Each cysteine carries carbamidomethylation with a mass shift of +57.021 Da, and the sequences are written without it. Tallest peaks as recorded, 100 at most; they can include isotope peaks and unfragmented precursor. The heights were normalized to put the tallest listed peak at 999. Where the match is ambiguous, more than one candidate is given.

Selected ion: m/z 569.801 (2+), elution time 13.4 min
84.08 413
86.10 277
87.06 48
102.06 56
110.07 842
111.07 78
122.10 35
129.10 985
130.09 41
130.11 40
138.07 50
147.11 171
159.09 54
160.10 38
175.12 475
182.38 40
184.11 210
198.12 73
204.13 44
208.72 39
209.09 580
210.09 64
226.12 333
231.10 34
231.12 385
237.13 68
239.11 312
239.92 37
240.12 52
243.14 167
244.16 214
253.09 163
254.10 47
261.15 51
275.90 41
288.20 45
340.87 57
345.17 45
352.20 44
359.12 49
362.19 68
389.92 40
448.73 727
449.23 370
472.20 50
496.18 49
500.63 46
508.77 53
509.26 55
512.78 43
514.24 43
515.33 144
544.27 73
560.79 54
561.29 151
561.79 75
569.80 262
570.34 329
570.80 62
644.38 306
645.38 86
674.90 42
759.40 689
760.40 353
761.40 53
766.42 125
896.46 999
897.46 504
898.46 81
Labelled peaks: 175.12 = y1 | 288.20 = y2 | 515.33 = y4 | 644.38 = y5 | 759.40 = y6 | 896.46 = y7 | 448.73 = y7^2 | 512.78 = y8^2 | 243.14 = b2 | 226.12 = b2-17 | 362.19 = b3-18 | 239.11 = b4-18^2 | 87.06 = a1 | 560.79 = p-18^2 | 561.29 = p-17^2 | 569.80 = p^2 | 253.09 = internal-HD | 359.12 = internal-DEN | 472.20 = internal-DENL | 496.18 = internal-HDEN | 84.08 = imm. K-17 | 86.10 = imm. L/I | 102.06 = imm. E | 110.07 = imm. H | 111.07 = imm. H iso1 | 254.10 = internal-HD iso1 | 449.23 = y7^2 iso1 | 561.79 = p-17^2 iso1 | 645.38 = y5 iso1 | 760.40 = y6 iso1 | 761.40 = y6 iso2 | 897.46 = y7 iso1 | 898.46 = y7 iso2
First choice: NKHDENLLR
Match confidence: very strong
Mods: none; Molecular formula: C47H79N17O16; Calculated monoisotopic mass: 1137.5891 Da; Intensity explained: 66%; Protein: prostaglandin-endoperoxide synthase (MEDL_6265, A0A8S3Q8R8); Organism: Mytilus edulis; Precursor neutral mass: 1137.587 Da; Residues whose order the peaks leave open: N6-L7

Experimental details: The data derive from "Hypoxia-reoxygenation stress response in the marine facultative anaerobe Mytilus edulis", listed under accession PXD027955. The sample derives from Mytilus edulis. Recorded for this sample: material: digestive gland mitochondria; extract: phosphoprotein enrichment; treatment: normoxic control. Proteins were proteolysed with trypsin. Instrument = Q Exactive.